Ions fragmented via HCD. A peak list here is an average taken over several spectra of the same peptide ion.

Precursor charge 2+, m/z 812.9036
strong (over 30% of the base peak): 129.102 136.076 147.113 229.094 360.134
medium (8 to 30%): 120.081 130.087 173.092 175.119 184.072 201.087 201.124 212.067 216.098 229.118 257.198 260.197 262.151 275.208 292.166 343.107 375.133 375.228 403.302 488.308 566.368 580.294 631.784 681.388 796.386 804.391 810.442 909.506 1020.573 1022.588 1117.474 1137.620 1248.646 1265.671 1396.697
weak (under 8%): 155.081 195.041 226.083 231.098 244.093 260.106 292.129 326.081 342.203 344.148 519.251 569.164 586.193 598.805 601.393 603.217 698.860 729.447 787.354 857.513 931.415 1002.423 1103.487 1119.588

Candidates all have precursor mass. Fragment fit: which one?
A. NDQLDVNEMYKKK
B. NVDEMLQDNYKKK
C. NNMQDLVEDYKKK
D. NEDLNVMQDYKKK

C, which is NNMQDLVEDYKKK. The counts of b and y ions that match are 4 for A, 4 for B, 15 for C and 6 for D.

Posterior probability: 99%
Fragment assignments: y1-H2O (129.102) | y1-NH3 (130.087) | imm(Y) (136.076) | y1 (147.113) | int DL-CO (201.124) | b2-NH3 (212.067) | int QD-CO (216.098) | b2 (229.094) | int DL (229.118) | int QD (244.093) | y2-H2O (257.198) | int MQ (260.106) | y2 (275.208) | int YK (292.166) | int LVE (342.203) | b3-NH3 (343.107) | int VED (344.148) | b3 (360.134) | int MQD (375.133) | y3 (403.302) | y4 (566.368) | b5-NH3 (586.193) | b5 (603.217) | y5 (681.388) | y11++ (698.860) | precursor-NH3++ (804.391) | y6 (810.442) | y7 (909.506) | y8 (1022.588) | y9 (1137.620) | y10-NH3 (1248.646) | y10 (1265.671) | y11 (1396.697)